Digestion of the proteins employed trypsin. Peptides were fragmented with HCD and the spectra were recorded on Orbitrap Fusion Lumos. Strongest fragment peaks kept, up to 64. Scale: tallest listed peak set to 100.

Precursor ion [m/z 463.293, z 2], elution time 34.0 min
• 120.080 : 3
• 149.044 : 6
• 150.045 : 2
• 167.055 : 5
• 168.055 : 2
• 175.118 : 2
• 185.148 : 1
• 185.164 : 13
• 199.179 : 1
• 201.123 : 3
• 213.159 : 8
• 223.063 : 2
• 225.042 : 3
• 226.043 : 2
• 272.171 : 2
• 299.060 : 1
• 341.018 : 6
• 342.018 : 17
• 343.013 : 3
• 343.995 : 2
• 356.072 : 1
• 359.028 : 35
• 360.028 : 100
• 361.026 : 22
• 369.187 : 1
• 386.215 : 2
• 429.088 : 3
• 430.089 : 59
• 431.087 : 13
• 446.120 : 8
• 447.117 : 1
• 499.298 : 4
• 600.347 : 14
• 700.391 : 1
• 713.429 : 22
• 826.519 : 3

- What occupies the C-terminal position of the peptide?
  Arginine, R.

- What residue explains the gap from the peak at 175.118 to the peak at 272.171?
  Delta = 97.053; match: proline (P) (residue mass 97.053).

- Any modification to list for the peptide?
  No, none.

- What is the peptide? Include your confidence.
  VLITLNPR
Match confidence: very high, 99%

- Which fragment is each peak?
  [(713.429, "y6"), (600.347, "y5"), (185.164, "a2"), (213.159, "b2"), (499.298, "y4"), (826.519, "y7"), (272.171, "y2"), (175.118, "y1"), (386.215, "y3"), (369.187, "y3-NH3")]

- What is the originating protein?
  CYP77A6 (AXX17_At3g10390, A0A384LHU4), residues 223 to 230 (not unique: other genes encoding it, 3).